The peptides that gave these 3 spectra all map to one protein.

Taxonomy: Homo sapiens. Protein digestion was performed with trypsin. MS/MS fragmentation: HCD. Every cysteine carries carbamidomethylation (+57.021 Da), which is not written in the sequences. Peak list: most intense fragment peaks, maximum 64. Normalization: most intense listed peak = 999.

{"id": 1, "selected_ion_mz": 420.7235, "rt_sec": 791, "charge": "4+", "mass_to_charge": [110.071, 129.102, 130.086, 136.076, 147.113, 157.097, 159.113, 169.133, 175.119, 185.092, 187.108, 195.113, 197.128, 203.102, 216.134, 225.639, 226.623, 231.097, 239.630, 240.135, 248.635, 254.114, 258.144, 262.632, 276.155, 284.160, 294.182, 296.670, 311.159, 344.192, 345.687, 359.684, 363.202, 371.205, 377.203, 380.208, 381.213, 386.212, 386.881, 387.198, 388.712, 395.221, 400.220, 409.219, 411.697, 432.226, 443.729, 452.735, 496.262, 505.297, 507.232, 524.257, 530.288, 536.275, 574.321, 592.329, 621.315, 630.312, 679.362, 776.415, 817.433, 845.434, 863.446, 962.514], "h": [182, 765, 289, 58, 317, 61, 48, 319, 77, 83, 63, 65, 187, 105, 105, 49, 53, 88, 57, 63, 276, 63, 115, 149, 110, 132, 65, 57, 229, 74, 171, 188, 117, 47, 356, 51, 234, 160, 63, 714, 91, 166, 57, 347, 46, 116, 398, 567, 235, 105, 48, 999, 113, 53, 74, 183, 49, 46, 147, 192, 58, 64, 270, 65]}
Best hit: TERHPPVSPSSKTEK (firm)
Fragment matches: 110.071 [imm(H)], 129.102 [y1-H2O], 130.086 [y1-NH3], 147.113 [y1], 157.097 [internal-SP-CO], 159.113 [internal-VS-CO], 169.133 [internal-PV-CO], 185.092 [internal-SP], 187.108 [internal-VS], 195.113 [internal-PP], 197.128 [internal-PV], 203.102 [a2], 216.134 [internal-SK], 231.097 [b2], 258.144 [y2-H2O], 262.632 [b4 2+], 276.155 [y2], 284.160 [internal-PVS], 294.182 [internal-PPV], 296.670 [y5 2+], 311.159 [b5 2+], 359.684 [b6 2+], 363.202 [y13 4+], 377.203 [y3], 381.213 [internal-PPVS], 386.212 [y11 3+], 387.198 [b3], 388.712 [y7 2+], 400.220 [internal-PSSK], 409.219 [b7 2+], 432.226 [y8 2+], 443.729 [b8-H2O 2+], 452.735 [b8 2+], 496.262 [a4], 505.297 [y4], 507.232 [b4-NH3], 524.257 [b4], 530.288 [y10 2+], 574.321 [y5-H2O], 592.329 [y5], 621.315 [b5], 630.312 [internal-PSSKTE], 679.362 [y6], 776.415 [y7], 817.433 [b7], 845.434 [y8-H2O], 863.446 [y8], 962.514 [y9]

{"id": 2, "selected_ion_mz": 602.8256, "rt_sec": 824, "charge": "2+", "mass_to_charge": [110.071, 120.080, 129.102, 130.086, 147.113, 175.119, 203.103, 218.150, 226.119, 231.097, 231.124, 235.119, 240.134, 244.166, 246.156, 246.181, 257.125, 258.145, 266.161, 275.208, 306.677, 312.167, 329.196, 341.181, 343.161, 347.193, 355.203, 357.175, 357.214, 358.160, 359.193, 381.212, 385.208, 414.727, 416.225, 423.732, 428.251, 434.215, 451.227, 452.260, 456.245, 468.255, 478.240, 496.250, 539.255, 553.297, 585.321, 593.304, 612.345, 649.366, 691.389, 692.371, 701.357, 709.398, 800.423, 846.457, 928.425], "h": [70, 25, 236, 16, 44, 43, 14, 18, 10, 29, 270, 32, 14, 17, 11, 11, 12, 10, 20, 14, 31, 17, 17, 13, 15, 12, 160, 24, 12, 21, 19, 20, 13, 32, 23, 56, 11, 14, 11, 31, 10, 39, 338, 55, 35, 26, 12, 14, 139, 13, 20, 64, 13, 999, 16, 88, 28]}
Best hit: TEKHPPVSPGR (firm)
Fragment matches: 110.071 [imm(H)], 175.119 [y1], 203.103 [a2], 231.097 [b2], 235.119 [internal-HP], 240.134 [internal-EK-H2O], 258.145 [internal-EK], 266.161 [internal-KH], 306.677 [y6 2+], 312.167 [y3-NH3], 329.196 [y3], 341.181 [b3-H2O], 355.203 [y7 2+], 359.193 [b3], 381.212 [internal-PPVS], 414.727 [y8-H2O 2+], 416.225 [y4], 423.732 [y8 2+], 468.255 [a4], 478.240 [b4-H2O], 496.250 [b4], 593.304 [b5], 612.345 [y6], 691.389 [y7-H2O], 692.371 [y7-NH3], 709.398 [y7], 846.457 [y8]

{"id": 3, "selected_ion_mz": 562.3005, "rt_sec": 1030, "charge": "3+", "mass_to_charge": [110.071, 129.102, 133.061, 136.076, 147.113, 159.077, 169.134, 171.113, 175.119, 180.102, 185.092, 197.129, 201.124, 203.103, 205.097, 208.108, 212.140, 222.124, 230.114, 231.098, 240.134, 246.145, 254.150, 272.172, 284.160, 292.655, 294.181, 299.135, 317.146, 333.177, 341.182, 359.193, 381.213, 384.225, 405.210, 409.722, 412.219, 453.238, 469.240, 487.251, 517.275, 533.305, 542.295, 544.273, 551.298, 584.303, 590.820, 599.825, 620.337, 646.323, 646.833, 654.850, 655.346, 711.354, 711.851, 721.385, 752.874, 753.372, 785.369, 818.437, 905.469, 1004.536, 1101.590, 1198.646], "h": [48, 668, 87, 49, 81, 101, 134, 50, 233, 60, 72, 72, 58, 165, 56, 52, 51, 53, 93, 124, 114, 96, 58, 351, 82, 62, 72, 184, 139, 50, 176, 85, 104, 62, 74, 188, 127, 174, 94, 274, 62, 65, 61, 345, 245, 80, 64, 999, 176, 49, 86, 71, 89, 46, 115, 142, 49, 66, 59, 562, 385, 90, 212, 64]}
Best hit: TEKQPPVSPTSKTER (firm)
Fragment matches: 169.134 [internal-PV-CO], 175.119 [y1], 180.102 [b3 2+], 185.092 [internal-SP], 197.129 [internal-PV], 203.103 [a2], 231.098 [b2], 284.160 [internal-PVS], 292.655 [b5 2+], 294.181 [internal-PPV], 341.182 [b6 2+], 359.193 [b3], 381.213 [internal-PPVS], 405.210 [y3], 409.722 [y7 2+], 453.238 [y8 2+], 469.240 [b4-H2O], 487.251 [b4], 533.305 [y4], 542.295 [y10-H2O 2+], 551.298 [y10 2+], 584.303 [b5], 590.820 [y11-H2O 2+], 599.825 [y11 2+], 620.337 [y5], 654.850 [y12-H2O 2+], 655.346 [y12-NH3 2+], 721.385 [y6], 818.437 [y7], 905.469 [y8], 1004.536 [y9], 1101.590 [y10], 1198.646 [y11]

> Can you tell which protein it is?
Ankyrin-2 (ANK2, Q01484).